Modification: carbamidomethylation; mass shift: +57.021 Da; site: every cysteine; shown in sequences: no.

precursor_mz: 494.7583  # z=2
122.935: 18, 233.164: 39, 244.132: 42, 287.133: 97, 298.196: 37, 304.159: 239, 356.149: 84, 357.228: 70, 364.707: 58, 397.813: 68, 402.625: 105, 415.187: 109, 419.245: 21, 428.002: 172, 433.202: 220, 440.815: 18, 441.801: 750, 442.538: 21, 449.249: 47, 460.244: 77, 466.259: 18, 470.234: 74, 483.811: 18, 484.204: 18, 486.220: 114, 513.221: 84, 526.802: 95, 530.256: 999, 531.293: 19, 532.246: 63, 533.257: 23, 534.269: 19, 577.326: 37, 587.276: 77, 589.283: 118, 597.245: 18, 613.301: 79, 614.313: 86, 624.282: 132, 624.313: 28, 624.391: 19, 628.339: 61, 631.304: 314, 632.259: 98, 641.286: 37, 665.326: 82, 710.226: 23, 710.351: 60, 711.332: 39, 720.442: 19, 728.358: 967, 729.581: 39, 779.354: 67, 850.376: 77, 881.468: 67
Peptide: FLPTPEER - near certain, 99%
Modifications: none; Precursor mass error: -0.5 ppm; Intensity explained: 50%; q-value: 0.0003; Order taken from the database: F1-L2, E7-R8
Fragment ions: 530.26 -> y4, 728.36 -> y6, 631.30 -> y5, 304.16 -> y2, 433.20 -> y3, 415.19 -> y3-H2O, 287.13 -> y2-NH3, 613.30 -> y5-H2O, 710.35 -> y6-H2O, 233.16 -> a2, 711.33 -> y6-NH3

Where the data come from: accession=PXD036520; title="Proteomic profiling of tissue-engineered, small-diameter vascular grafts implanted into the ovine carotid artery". Taxonomy: Ovis aries. Proteins were cut into peptides with trypsin. MS used: timsTOF Pro.